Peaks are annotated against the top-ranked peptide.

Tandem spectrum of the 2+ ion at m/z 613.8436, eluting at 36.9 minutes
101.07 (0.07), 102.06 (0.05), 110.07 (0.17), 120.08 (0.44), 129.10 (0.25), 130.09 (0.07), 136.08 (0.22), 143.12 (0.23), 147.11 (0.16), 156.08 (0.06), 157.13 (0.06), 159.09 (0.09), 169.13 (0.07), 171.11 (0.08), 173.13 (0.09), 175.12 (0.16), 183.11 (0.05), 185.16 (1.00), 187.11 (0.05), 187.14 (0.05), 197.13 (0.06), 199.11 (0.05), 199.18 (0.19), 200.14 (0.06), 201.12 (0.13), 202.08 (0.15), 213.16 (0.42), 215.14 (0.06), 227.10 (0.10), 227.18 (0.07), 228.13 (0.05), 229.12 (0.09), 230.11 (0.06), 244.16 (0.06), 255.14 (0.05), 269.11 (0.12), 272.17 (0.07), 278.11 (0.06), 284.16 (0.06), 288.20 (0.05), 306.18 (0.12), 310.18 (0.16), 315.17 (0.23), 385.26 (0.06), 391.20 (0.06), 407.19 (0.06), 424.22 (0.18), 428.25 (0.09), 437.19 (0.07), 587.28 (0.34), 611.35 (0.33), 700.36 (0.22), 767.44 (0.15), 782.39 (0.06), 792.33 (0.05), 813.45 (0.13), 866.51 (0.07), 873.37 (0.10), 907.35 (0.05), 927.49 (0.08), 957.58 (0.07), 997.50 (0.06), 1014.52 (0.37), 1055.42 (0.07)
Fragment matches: y1 at 147.11, y2 at 310.18, y3 at 424.22, y4 at 587.28, y5 at 700.36, y6 at 813.45, y7 at 927.49, y8 at 1014.52, b2 at 213.16, y1-H2O at 129.10, y1-NH3 at 130.09, y3-NH3 at 407.19, y8-NH3 at 997.50, a2 at 185.16, internal LS-CO at 173.13, internal LS-H2O at 183.11, internal LI-CO at 199.18, internal NL-CO at 200.14, internal LS at 201.12, internal SN at 202.08, internal LI at 227.18, internal NL at 228.13, internal YN at 278.11, internal LSN at 315.17, internal IYN at 391.20, internal LSNL at 428.25, Y immonium at 136.08
Proposed peptide: VLSNLIYNYK
Certainty: confident
Lower-ranked matches: none close
Modifications: none; Precursor error: +1.6 ppm; Share of listed intensity explained: 58%; Backbone bonds with an ion: 8 of 9; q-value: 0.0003

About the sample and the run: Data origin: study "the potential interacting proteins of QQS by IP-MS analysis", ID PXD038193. Origin (species): Arabidopsis thaliana. The sample: material: anthers; time: flower stage 12-15; genotype: wild type; extract: anti-FLAG immunoprecipitation. The enzyme used for digestion was trypsin. Mass spectrometer: LTQ. Fragmentation method: HCD.